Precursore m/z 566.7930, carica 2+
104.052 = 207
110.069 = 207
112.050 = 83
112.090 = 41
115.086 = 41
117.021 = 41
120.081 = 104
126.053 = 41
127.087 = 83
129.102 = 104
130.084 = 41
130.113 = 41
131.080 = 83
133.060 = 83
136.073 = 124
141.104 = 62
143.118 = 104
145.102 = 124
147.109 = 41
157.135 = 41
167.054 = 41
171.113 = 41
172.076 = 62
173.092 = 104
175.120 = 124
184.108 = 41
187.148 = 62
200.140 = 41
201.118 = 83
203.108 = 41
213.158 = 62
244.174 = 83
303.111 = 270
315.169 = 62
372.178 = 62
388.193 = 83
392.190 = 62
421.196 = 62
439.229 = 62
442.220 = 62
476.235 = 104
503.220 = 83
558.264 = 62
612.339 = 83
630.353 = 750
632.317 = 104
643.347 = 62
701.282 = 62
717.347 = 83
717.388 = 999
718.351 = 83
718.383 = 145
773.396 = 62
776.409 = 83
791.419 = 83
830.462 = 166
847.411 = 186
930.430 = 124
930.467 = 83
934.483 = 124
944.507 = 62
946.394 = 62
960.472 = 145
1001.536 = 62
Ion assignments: M immonium at 104.052; y1 at 175.120; b3 at 303.111; b5 at 503.220; y6-H2O at 612.339; y6 at 630.353; y7 at 717.388; y8 at 830.462; y9 at 944.507; y10 at 1001.536
Putative peptide: MGNISPLTGSR (confidence 0.99)
Modifications: none
Theoretical neutral mass: 1131.5706 Da
Precursor mass error: +0.7 ppm
Explained intensity: 40%
Neutral mass: 1131.571 Da
Stretches of unproven order: P6-S10

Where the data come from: The sample under study is from Cannabis sativa. Conditions of this sample: material: hypocotyl; treatment: cadmium + silicon. Digestion was done with trypsin. Mass spectrometer TripleTOF 6600, fragmentation CID.